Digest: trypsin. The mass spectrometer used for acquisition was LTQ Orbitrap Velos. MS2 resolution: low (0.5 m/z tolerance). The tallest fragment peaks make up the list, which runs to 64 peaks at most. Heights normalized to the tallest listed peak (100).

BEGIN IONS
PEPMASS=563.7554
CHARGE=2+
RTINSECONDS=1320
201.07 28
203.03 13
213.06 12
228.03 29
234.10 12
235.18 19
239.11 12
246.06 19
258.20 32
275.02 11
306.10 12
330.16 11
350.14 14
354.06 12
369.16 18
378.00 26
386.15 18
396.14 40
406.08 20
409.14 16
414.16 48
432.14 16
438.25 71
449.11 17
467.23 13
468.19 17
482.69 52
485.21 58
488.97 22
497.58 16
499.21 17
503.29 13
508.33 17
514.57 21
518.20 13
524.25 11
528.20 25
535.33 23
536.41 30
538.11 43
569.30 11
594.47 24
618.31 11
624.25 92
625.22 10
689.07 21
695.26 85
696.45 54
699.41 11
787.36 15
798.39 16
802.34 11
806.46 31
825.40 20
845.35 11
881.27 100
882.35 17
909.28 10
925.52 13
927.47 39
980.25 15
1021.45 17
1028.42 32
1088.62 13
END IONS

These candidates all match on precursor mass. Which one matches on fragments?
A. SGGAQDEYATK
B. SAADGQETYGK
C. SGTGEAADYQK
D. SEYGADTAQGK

C, peptide SGTGEAADYQK. b and y ions matched: 4 for A, 4 for B, 10 for C and 2 for D.

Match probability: 99%
Ions assigned: 228.03 (b3-H2O); 246.06 (b3); 275.02 (y2); 414.16 (b5-H2O); 432.14 (b5); 438.25 (y3); 485.21 (b6-H2O); 503.29 (b6); 624.25 (y5); 625.22 (y5 isotope); 689.07 (b8); 695.26 (y6); 881.27 (y8); 882.35 (y8 isotope); 980.25 (b10)